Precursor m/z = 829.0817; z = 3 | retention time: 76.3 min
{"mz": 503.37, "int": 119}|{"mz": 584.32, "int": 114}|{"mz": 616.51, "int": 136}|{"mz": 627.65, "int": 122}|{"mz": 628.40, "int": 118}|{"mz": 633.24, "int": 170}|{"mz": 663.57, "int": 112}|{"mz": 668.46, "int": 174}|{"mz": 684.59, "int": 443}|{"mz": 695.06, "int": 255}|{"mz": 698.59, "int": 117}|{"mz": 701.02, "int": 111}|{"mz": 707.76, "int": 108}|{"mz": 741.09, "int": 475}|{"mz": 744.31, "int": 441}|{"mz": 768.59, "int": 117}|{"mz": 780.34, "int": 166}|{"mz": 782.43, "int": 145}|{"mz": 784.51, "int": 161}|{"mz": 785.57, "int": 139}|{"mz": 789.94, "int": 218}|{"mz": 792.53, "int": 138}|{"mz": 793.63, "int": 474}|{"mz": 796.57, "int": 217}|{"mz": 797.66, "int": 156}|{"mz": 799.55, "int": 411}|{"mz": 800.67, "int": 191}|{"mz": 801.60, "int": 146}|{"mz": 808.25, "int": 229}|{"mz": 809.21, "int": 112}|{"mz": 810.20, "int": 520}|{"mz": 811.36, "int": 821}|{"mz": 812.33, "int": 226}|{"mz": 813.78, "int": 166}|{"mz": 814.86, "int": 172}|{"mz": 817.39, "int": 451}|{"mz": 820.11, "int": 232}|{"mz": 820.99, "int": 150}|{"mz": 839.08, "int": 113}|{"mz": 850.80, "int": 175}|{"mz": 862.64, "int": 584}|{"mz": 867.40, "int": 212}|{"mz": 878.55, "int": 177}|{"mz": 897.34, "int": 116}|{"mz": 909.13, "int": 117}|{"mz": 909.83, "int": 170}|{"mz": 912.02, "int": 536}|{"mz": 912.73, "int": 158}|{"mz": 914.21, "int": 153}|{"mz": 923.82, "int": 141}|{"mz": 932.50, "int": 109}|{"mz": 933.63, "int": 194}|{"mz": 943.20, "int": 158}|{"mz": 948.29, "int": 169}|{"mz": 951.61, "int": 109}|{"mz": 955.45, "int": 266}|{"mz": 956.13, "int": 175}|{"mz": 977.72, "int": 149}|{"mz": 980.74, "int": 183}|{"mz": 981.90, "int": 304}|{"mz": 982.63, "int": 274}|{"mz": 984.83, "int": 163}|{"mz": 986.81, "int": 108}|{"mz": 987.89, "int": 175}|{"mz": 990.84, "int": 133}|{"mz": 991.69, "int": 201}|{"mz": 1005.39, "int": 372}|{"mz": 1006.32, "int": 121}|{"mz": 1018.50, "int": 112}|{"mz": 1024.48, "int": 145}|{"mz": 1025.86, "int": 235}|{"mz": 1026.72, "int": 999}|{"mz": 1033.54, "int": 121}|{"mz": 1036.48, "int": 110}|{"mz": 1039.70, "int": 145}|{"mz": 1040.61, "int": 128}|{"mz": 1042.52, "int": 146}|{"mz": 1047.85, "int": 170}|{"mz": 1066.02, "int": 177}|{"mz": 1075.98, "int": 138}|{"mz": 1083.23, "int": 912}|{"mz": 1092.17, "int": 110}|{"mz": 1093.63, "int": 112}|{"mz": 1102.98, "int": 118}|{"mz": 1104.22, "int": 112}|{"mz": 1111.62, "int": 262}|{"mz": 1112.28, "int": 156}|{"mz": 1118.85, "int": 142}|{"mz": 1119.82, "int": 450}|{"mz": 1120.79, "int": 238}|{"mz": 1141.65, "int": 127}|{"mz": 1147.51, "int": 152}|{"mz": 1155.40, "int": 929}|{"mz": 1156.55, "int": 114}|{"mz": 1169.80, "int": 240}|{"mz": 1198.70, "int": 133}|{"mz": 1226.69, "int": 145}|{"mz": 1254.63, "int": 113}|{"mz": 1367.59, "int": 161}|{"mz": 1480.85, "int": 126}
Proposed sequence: EQGVAVSEPEEVLLNEVSAALGSSA
Reliability: very likely
PTMs: none | Formula: C105H173N27O42 | Bond coverage: 13 of 24 | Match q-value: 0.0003 | Precursor neutral mass: 2484.223 Da
Peak labels: b(20)++ 1026.72; b(11)+ or b(23)++ 1155.40; b(21)++ 1083.23; b(16)++ 862.64; b(17)++ 912.02; b(14)++ 741.09; b(13)++ 684.59; y(11)+ 1005.39; b(19)-H2O++ 981.90; b(18)++ 955.45; b(22)++ 1111.62; b(13)+ 1367.59; b(19)++ 990.84; b(24)++ 1198.70; b(12)++ 627.65; y(11)+ M+1 1006.32; b(9)+ 897.34; b(6)+ 584.32; b(12)+ 1254.63

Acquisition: The sample: run type: fraction series; organism: Methanosaeta and Candidatus Velamenicoccus archaeovorus (enrichment culture); material: cells; medium: methanogenic medium with limonene as carbon source; fraction: gel slice 10. Cleaved with trypsin. Acquisition: CID on LTQ Orbitrap Velos. Fragment tolerance: 0.5 m/z.